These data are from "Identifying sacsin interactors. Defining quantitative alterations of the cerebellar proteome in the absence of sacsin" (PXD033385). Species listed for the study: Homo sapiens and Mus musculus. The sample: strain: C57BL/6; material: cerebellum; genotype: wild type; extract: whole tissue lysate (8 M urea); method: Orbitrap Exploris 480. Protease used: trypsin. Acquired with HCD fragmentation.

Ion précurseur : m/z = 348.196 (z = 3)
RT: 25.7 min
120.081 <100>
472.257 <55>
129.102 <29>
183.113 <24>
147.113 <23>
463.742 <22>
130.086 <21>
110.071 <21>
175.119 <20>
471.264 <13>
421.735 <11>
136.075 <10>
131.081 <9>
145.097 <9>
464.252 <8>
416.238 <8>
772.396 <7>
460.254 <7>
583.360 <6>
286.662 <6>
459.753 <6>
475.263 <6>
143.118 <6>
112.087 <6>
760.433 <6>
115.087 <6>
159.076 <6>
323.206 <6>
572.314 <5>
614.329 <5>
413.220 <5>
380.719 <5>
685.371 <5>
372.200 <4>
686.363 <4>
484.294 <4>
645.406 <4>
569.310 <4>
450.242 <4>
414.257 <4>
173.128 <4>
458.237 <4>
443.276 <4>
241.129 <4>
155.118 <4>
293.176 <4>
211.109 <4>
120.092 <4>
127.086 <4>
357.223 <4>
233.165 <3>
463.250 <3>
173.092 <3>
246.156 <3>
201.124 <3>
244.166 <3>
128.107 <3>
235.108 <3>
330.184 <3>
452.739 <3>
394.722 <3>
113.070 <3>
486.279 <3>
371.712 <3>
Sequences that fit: {"VTRNPQTAR": "firm"}
Modifications: none | Formula: C42H75N17O14 | Intensity explained: 35% | Cleavages seen: 7 of 8 | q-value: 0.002 | Order not fixed by the main ion series: Q6-T7
Identified fragments: y1 = 175.12; y2 = 246.16; y4 = 475.26; y5 = 572.31; y5^2 = 286.66; y6 = 686.36; y7^2 = 421.74; y8^2 = 472.26; b2 = 201.12; b3 = 357.22; b4 = 471.26; y4-17 = 458.24; y7-17^2 = 413.22; y8-18^2 = 463.25; y8-17^2 = 463.74; b2-18 = 183.11; a2 = 173.13; a4 = 443.28; internal TRN = 372.20; imm(R-17) = 112.09